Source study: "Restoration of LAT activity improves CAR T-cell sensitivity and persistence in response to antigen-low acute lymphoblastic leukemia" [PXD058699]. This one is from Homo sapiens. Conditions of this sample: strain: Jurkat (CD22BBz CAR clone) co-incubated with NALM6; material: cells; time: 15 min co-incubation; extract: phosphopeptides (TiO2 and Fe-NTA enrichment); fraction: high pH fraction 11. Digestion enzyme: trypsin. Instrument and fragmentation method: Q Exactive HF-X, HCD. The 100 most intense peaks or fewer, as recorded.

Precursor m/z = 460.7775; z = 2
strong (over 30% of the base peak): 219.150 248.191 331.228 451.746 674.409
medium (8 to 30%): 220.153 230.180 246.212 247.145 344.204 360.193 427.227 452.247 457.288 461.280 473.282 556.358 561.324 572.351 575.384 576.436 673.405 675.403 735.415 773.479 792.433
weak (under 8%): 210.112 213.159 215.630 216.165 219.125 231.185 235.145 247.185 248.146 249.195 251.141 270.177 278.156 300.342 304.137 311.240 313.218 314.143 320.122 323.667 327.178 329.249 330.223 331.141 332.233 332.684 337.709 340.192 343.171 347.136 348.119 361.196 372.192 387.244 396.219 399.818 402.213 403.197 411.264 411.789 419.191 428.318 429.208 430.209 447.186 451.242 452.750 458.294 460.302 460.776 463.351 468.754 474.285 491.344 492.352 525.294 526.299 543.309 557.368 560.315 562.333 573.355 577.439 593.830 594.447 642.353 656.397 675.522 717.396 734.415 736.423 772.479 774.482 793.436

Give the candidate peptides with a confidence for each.
FVLK[Label:2H(4)]T[Phospho]PK[Label:2H(4)] [99%]

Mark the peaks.
a2 = 219.150, y5 = 674.409, y2 = 248.191, y3-H3PO4 = 331.228, b2 = 247.145, y5-H3PO4 = 576.436, b5-H3PO4 = 575.384, a2 M+1 = 220.153, y4 = 561.324, y6 = 773.479, y2-H2O = 230.180, internal LK[Label:2H(4)] = 246.212, internal LK[Label:2H(4)]T[Phospho] = 427.227, y4-H3PO4 = 463.351, y3-H3PO4 M+1 = 332.233, y5-H3PO4 M+1 = 577.439, y2 M+1 = 249.195, parent++ = 460.776, y6++ = 387.244, y3 = 429.208, parent-H3PO4++ = 411.789, internal K[Label:2H(4)]T[Phospho] = 314.143, b2 M+1 = 248.146, y5++ = 337.709, y5-H2O = 656.397, y4 M+1 = 562.333, y6 M+1 = 774.482, internal VLK[Label:2H(4)]T[Phospho] = 526.299, internal VL = 213.159, y2-H2O M+1 = 231.185, y3 M+1 = 430.209

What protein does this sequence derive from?
Histidine--tRNA ligase, cytoplasmic (HARS1, P12081), residues 54 to 60.

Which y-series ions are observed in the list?
y2, y3, y4, y5 and y6.

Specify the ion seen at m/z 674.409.
It is y5 at m/z 674.409: the last 5 residues (LKTPK), charge 1+.

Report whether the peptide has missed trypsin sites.
The peptide contains none.